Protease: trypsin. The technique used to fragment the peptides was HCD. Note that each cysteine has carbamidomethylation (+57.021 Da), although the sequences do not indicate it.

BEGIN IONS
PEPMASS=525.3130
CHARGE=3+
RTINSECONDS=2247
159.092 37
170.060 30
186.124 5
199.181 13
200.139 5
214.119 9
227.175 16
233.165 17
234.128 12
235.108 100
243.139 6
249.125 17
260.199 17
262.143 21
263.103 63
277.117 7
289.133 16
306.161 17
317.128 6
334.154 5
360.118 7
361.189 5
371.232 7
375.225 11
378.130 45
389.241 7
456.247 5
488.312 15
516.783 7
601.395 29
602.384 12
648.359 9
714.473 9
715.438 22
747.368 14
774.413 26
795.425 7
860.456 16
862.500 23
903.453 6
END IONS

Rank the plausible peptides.
FLNKDELILLIDK (99%)

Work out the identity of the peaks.
a2 = 233.165; y2 = 262.143; y3 = 375.225; y4 = 488.312; y5 = 601.395; y6 = 714.473; b6 = 747.368; b7 = 860.456

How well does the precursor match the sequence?
Referenced to the computed m/z of 525.3115, the error is +2.8 ppm.